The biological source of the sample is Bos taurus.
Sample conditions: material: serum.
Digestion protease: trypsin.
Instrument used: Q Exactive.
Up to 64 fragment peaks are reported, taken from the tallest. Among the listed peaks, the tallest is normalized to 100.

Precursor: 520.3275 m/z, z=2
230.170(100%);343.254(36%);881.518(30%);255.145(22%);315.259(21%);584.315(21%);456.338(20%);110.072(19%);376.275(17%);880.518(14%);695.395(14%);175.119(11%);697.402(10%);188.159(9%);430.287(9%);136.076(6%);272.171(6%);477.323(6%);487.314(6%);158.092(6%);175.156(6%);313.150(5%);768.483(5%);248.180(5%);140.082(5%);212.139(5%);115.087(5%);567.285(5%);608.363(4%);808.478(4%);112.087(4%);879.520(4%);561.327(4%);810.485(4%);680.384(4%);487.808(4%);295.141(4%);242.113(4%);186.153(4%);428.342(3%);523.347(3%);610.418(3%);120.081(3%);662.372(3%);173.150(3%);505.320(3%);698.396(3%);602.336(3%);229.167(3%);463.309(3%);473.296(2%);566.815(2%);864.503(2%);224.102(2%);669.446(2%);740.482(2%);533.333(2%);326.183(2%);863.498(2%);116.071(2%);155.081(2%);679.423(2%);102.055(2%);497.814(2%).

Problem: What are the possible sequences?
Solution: (tmt)-LIPGSAPR
Probability correct: 98%

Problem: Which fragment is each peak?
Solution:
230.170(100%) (cleaved tag);343.254(36%) (b1+);881.518(30%) (unknown);255.145(22%) (y2-NH3+);315.259(21%) (a1+);584.315(21%) (y6+);456.338(20%) (b2+);110.072(19%) (unknown);376.275(17%) (unknown);880.518(14%) (unknown);695.395(14%) (unknown);175.119(11%) (y1+);697.402(10%) (y7+);188.159(9%) (unknown);430.287(9%) (unknown);136.076(6%) (unknown);272.171(6%) (y2+);477.323(6%) (unknown);487.314(6%) (unknown);158.092(6%) (y1-NH3+);175.156(6%) (unknown);313.150(5%) (int. PGSA);768.483(5%) (b6+);248.180(5%) (unknown);140.082(5%) (unknown);212.139(5%) (unknown);115.087(5%) (unknown);567.285(5%) (y6-NH3+);608.363(4%) (unknown);808.478(4%) (unknown);112.087(4%) (imm R-NH3);879.520(4%) (unknown);561.327(4%) (unknown);810.485(4%) (unknown);680.384(4%) (unknown);487.808(4%) (unknown);295.141(4%) (unknown);242.113(4%) (int. PGS);186.153(4%) (unknown);428.342(3%) (a2+);523.347(3%) (unknown);610.418(3%) (b4+);120.081(3%) (unknown);662.372(3%) (unknown);173.150(3%) (unknown);505.320(3%) (unknown);698.396(3%) (unknown);602.336(3%) (unknown);229.167(3%) (unknown);463.309(3%) (unknown);473.296(2%) (unknown);566.815(2%) (unknown);864.503(2%) (unknown);224.102(2%) (int. PGS-H2O);669.446(2%) (unknown);740.482(2%) (a6+);533.333(2%) (unknown);326.183(2%) (y3-NH3+);863.498(2%) (unknown);116.071(2%) (unknown);155.081(2%) (unknown);679.423(2%) (unknown);102.055(2%) (unknown);497.814(2%) (unknown).

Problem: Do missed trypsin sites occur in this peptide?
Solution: Count: 0.

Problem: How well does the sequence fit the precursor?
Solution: m/z calculated: 520.3267. Resulting error: +1.5 ppm.

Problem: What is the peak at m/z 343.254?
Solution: m/z 343.254 is b1+: the first residue (L), charge 1+.

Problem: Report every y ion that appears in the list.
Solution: y1, y2, y6 and y7.